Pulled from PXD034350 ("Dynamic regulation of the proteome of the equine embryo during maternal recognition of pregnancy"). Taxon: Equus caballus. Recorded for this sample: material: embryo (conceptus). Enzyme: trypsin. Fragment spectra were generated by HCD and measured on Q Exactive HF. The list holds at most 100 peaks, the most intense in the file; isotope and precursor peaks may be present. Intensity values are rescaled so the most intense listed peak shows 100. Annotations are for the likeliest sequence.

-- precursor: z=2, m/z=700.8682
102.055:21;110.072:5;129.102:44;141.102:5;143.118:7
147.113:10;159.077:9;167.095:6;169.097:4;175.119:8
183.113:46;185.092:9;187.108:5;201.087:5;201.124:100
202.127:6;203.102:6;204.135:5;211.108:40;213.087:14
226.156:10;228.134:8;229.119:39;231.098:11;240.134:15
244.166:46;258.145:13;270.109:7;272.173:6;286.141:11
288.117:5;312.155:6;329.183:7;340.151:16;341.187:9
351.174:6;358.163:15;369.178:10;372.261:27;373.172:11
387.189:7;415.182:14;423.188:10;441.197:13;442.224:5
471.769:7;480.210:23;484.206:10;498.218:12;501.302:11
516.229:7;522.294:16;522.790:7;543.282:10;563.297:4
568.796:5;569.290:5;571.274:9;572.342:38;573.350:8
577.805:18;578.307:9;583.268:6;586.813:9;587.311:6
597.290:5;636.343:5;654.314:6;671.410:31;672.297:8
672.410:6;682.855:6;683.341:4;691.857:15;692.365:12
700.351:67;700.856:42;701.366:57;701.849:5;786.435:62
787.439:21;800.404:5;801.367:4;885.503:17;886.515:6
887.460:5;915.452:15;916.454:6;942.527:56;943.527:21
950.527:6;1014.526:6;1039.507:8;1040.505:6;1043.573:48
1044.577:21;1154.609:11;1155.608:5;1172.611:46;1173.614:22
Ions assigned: 102.055: a1+, 129.102: y1-H2O+, 147.113: y1+, 159.077: internal-TG, 201.087: internal-AE, 201.124: a2+, 202.127: a2+ 13C, 203.102: internal-ET-CO, 211.108: b2-H2O+, 213.087: internal-ET-H2O, 226.156: y2-H2O+, 229.119: b2+, 231.098: internal-ET, 240.134: internal-EK-H2O, 244.166: y2+, 258.145: internal-EK, 270.109: internal-ETG-H2O, 286.141: internal-DVA, 288.117: internal-ETG, 329.183: internal-AEK, 340.151: b3-H2O+, 358.163: b3+, 372.261: y3+, 373.172: internal-TGVD, 387.189: internal-VETG, 415.182: internal-DVAE, 441.197: b4-H2O+, 471.769: y9++, 498.218: b5-H2O+, 501.302: y4+, 516.229: b5+, 522.294: y10++, 522.790: y10++ 13C, 572.342: y5+, 573.350: y5+ 13C, 577.805: y11-H2O++, 578.307: y11-H2O++ 13C, 586.813: y11++, 587.311: y11++ 13C, 597.290: b6-H2O+, 636.343: y12++, 671.410: y6+, 672.410: y6+ 13C, 691.857: parent-H2O++, 692.365: parent-H2O++ 13C, 786.435: y7+, 787.439: y7+ 13C, 885.503: y8+, 942.527: y9+, 943.527: y9+ 13C, 1043.573: y10+, 1044.577: y10+ 13C, 1154.609: y11-H2O+, 1155.608: y11-H2O+ 13C, 1172.611: y11+, 1173.614: y11+ 13C
Peptide: EVETGVDVAEKPK
Probability correct: 99%
Theoretical neutral mass: 1399.7195 Da | Mass error: +1.7 ppm | Share of listed intensity explained: 69% | Cleavages seen: 12 of 12 | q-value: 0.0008 | Measured neutral mass: 1399.722 Da